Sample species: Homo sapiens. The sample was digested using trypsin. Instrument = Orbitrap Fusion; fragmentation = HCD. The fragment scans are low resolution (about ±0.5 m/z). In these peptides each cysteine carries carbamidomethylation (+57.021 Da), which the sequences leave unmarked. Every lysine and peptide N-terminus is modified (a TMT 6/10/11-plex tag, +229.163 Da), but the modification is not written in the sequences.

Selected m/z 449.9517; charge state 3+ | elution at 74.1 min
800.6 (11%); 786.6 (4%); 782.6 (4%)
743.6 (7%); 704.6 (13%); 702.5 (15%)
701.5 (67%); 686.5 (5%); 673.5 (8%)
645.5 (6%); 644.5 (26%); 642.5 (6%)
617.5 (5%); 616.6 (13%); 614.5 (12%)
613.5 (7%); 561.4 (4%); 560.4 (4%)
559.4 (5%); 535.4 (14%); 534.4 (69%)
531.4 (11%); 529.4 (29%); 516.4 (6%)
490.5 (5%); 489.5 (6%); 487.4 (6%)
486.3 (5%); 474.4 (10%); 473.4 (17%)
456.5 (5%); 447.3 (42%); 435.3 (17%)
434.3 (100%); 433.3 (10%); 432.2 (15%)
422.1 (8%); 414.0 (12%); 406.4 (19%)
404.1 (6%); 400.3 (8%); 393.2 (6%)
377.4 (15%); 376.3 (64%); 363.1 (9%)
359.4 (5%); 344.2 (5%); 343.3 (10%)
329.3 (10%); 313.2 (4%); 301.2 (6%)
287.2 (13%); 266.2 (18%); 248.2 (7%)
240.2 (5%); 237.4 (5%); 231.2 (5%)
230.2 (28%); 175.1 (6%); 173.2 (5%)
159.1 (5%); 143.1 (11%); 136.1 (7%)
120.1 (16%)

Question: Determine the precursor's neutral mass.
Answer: (m/z − 1.00728) × 3 = 1346.833 Da.

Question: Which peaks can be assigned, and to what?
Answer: 376.3 -> y1; 447.3 -> y2; 534.4 -> y3; 704.6 -> y5; 287.2 -> b1; 434.3 -> b2; 644.5 -> b4; 701.5 -> b5; 359.4 -> y1-NH3; 516.4 -> y3-H2O; 686.5 -> y5-H2O; 800.6 -> y6-NH3; 406.4 -> a2; 531.4 -> b3 or y8^2; 120.1 -> immonium F; 377.4 -> y1 iso1; 435.3 -> b2 iso1; 535.4 -> y3 iso1; 645.5 -> b4 iso1; 702.5 -> b5 iso1

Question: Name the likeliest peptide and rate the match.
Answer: GFPLGLSAK, 0.99

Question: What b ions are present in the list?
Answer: b1, b2, b4 and b5.

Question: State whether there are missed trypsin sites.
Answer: Missed cleavages: none.